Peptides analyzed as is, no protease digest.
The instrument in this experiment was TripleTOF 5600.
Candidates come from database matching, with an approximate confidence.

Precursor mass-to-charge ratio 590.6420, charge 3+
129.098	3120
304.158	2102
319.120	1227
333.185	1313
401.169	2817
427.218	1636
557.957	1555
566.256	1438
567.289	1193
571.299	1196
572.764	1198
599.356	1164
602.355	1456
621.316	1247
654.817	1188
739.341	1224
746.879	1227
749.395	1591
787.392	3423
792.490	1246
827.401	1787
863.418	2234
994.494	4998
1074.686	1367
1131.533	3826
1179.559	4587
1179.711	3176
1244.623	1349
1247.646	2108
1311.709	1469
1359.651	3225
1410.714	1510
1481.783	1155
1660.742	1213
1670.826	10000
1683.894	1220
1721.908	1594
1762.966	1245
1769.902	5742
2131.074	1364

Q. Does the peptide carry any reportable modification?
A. No modification to report.

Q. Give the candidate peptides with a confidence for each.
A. VPTIDIHMNQIGFER
ID confidence: very high

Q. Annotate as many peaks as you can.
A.
y(2) 304.158
int(PTID) 427.218
y(6) 749.395
y(13)^2 787.392
y(14)-17^2 827.401
y(8) 994.494
y(9) 1131.533
y(10) 1244.623
y(11) 1359.651
y(14) 1670.826
p 1769.902

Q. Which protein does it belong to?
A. Procollagen-lysine,2-oxoglutarate 5-dioxygenase 1 (PLOD1, Q02809), residues 596 to 610.